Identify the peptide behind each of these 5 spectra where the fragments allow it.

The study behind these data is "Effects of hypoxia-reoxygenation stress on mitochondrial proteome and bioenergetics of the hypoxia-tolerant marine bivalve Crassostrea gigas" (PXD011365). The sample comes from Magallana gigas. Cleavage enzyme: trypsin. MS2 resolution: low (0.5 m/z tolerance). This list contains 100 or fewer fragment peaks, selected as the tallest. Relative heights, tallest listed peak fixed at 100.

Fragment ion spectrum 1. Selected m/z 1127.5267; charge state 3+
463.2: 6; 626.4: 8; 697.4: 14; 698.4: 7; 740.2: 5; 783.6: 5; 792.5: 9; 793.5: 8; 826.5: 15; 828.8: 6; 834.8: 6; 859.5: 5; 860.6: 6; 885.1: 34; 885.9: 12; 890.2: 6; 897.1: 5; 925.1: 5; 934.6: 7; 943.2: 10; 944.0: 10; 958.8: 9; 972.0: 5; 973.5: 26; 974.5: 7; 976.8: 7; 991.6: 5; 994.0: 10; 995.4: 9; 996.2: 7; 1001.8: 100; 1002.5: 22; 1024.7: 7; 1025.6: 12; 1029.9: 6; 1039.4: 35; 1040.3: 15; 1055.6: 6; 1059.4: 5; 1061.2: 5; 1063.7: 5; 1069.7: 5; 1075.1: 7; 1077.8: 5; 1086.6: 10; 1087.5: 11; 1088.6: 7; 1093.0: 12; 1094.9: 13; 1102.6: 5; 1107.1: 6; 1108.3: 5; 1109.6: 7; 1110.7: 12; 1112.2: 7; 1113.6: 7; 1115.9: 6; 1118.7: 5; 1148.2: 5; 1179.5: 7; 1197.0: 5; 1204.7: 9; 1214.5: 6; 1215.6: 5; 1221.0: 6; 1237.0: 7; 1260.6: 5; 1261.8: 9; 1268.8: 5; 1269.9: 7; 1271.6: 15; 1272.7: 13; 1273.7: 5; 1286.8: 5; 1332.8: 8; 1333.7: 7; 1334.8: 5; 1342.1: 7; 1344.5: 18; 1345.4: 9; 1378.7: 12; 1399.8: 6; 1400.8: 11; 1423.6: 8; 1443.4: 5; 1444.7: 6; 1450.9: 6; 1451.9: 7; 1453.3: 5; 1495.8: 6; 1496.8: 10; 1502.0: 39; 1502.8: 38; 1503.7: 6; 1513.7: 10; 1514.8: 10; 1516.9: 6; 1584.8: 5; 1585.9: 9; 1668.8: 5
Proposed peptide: YENKPN(+0.98)IC(+57.02)VTLYGDGAANQGQLFEAYNMAK
Estimated probability: 0.45
Lower-ranked matches: YEN(+0.98)KPNIC(+57.02)VTLYGDGAANQGQLFEAYNMAK, probability 0.25; YENKPNIC(+57.02)VTLYGDGAAN(+0.98)QGQLFEAYNMAK, probability 0.10
Too few site-determining ions to place the modification firmly.
Observed mass: 3379.558 Da
Marked peaks (best match): y4 (463.2), y5 (626.4), y6 (697.4), y6 iso1 (698.4), y7 (826.5), b7 (860.6), y18++ (943.2), y8 (973.5), y8 iso1 (974.5), b18++ (991.6), b8-H2O (1002.5), b19++ (1055.6), y9 (1086.6), b22++ (1204.7), y11 (1271.6), y11 iso1 (1272.7), y12 (1399.8), y26++ (1423.6), y13-H2O (1495.8), b12 (1496.8), y13 (1513.7), y13 iso1 (1514.8), b27++ (1516.9), y14 (1584.8), b14 (1668.8)

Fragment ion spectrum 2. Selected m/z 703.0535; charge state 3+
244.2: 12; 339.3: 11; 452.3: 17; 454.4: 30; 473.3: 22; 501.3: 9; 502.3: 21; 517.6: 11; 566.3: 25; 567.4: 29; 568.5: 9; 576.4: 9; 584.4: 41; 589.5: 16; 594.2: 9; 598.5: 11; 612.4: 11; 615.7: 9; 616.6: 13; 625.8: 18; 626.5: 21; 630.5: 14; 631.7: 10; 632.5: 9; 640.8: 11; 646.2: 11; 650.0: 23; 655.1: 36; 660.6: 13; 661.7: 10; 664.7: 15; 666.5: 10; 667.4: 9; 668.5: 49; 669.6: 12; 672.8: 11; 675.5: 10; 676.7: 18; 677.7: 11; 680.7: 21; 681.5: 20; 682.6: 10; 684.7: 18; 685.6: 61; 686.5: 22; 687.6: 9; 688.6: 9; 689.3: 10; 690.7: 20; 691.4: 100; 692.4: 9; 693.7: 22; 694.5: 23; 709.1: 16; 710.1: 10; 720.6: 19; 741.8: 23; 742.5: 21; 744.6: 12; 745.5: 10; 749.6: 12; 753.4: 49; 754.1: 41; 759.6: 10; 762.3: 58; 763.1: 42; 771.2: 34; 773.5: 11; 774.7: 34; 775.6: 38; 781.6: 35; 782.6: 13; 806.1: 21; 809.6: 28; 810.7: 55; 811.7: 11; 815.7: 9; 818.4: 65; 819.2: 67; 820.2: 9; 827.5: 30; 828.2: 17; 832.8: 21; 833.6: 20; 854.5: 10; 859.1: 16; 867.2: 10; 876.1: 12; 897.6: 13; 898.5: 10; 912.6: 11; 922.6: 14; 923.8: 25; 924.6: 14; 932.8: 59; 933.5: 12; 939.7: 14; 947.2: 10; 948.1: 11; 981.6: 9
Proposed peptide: ELNLNPQIN(+0.98)GTMLTIPIPK
Estimated probability: 0.95
PTMs: deamidation on N9
Matched intensity: 29%
Cleavages seen: 9 of 18
Observed mass: 2106.139 Da
Marked peaks: y2 (244.2), y3-H2O or b3-H2O (339.3), y4 (454.4), b5-H2O (566.3), y5 (567.4), y5 iso1 (568.5), b5 (584.4), b11++ (598.5), y12++ (650.0), b12-H2O++ (655.1), y6 (668.5), y6 iso1 (669.6), b13++ (720.6), y14++ or b14-H2O++ (762.3), b14++ (771.2), y7 (781.6), y7 iso1 (782.6), b7 (809.6), b15++ (827.5), b16++ or y16++ (876.1), y8 (912.6), b8 (922.6), b17++ (932.8)

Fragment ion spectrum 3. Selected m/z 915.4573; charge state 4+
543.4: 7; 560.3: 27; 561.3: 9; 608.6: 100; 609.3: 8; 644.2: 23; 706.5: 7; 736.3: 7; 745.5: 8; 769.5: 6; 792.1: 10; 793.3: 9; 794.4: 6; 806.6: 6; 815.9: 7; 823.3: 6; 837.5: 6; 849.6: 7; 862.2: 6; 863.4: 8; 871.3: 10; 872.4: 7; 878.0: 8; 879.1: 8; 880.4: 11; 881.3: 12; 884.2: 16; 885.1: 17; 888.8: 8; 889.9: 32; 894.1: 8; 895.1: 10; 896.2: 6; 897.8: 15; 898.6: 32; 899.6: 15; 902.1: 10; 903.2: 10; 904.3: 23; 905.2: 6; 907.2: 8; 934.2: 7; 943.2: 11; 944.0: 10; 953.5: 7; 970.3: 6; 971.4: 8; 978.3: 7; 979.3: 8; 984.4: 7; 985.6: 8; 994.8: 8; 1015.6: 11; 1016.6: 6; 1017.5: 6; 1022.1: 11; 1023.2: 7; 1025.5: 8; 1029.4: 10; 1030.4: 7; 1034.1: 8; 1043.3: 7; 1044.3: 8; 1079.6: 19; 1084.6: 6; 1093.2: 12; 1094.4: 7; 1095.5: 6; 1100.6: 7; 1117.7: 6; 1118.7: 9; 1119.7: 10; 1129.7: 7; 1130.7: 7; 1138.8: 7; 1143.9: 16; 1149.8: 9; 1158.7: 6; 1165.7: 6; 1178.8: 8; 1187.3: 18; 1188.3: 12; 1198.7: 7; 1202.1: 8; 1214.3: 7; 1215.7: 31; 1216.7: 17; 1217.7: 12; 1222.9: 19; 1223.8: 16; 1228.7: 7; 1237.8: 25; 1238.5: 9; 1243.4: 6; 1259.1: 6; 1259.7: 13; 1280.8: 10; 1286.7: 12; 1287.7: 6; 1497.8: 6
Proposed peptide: LFDAIPSPYDNQIQAENANN(+0.98)GVAPPDLSYVVLGR
Estimated probability: 0.25
Lower-ranked matches: LFDAIPSPYDNQIQAEN(+0.98)ANNGVAPPDLSYVVLGR, probability 0.10
Too few site-determining ions to place the modification firmly.
Observed mass: 3657.800 Da
Marked peaks (best match): y5 (543.4), b5 (560.3), b5 iso1 (561.3), y11++ (608.6), y6 (706.5), b18++ (994.8), y20++ (1029.4), y21++ (1093.2), y10 (1118.7), b10 (1119.7), y22++ (1149.8), b22++ (1187.3), y11-NH3 (1198.7), y11 (1215.7), y11 iso1 (1216.7), b23++ (1222.9), y12 (1286.7), y12 iso1 (1287.7)

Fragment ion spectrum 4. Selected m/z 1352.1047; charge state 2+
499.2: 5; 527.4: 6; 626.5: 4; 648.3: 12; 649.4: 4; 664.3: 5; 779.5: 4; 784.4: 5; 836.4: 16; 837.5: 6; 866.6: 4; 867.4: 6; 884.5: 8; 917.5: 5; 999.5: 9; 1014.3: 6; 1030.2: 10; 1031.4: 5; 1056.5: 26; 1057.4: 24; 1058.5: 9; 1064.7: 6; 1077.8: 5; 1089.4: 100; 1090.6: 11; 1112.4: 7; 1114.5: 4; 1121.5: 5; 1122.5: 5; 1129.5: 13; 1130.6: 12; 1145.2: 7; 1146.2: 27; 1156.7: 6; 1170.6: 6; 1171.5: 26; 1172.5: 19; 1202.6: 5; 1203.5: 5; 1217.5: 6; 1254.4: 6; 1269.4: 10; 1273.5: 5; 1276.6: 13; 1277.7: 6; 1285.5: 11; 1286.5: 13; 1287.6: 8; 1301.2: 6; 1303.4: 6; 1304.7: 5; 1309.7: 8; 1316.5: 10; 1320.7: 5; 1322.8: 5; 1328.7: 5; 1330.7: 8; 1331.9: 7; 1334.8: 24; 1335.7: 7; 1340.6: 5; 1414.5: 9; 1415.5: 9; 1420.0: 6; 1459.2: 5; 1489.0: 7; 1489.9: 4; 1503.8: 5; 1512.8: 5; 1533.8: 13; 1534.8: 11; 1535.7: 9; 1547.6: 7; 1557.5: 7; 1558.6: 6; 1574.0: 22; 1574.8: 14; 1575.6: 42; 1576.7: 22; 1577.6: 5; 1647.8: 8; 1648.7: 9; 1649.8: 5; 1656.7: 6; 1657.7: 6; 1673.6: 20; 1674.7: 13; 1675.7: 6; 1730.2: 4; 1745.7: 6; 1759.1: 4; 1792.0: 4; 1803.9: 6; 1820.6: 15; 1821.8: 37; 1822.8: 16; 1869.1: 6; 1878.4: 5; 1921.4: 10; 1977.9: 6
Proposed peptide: LWNLPC(+57.02)VFVC(+57.02)ENN(+0.98)GYGMGTSVER
Estimated probability: 0.85
Lower-ranked matches: LWNLPC(+57.02)VFVC(+57.02)EN(+0.98)NGYGMGTSVER, probability 0.15
Too few site-determining ions to place the modification firmly.
PTMs: carbamidomethylation on C6, carbamidomethylation on C10 and deamidation on N13
Matched intensity: 39%
Cleavages seen: 14 of 22
Observed mass: 2702.195 Da
Marked peaks (best match): a4 (499.2), b4 (527.4), y6 (648.3), y6 iso1 (649.4), y7 (779.5), b6 (784.4), y8 (836.4), y9 (999.5), b8 (1030.2), b8 iso1 (1031.4), y10 (1056.5), y19++ (1089.4), b9 (1129.5), y11 (1171.5), y11 iso1 (1172.5), y21++ (1202.6), y12 (1285.5), y22-H2O++ (1286.5), y13 (1414.5), y13 iso1 (1415.5), y14-NH3 (1557.5), y14-NH3 iso1 (1558.6), b13 (1647.8), b13 iso1 (1648.7), y15-NH3 (1656.7), y15-NH3 iso1 (1657.7), y15 (1673.6), y15 iso1 (1674.7), y16 (1820.6)

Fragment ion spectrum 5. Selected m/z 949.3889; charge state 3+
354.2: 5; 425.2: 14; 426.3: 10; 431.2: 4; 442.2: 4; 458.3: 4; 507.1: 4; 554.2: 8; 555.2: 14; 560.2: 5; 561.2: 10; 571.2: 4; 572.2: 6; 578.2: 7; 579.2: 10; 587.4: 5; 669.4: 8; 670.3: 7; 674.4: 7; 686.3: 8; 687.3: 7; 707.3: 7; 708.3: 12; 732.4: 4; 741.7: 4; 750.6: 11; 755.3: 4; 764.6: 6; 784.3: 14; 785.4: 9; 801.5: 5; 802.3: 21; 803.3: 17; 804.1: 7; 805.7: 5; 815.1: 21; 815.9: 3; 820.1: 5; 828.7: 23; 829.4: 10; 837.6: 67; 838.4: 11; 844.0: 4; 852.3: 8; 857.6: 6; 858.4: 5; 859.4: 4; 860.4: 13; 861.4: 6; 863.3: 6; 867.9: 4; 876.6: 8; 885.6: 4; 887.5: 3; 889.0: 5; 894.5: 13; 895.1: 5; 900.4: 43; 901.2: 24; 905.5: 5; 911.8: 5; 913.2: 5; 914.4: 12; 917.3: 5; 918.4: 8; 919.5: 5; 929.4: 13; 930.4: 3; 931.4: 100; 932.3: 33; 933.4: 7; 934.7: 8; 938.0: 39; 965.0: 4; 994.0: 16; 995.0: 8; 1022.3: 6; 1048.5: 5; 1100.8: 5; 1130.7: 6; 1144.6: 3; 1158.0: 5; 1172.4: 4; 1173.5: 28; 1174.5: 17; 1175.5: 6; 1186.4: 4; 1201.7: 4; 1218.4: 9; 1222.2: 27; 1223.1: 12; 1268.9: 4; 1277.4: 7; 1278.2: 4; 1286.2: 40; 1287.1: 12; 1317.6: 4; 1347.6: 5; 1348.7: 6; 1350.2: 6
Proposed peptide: GREN(+0.98)ESGESPEPTQEGNEDRNEQQE
Estimated probability: 0.90
PTMs: deamidation on N4
Matched intensity: 33%
Cleavages seen: 11 of 24
Observed mass: 2845.145 Da
Marked peaks: b4 (458.3), b13++ (686.3), b14++ (750.6), b15++ (815.1), y14++ (837.6), b8 (860.4), b8 iso1 (861.4), b17++ (900.4), y7 (918.4), y7 iso1 (919.5), b9-H2O (929.4), b18++ (965.0), y17++ (994.0), b11 (1173.5), b11 iso1 (1174.5), y10 (1218.4), b22++ (1222.2), b23++ (1286.2), y11 (1347.6), b24++ (1350.2)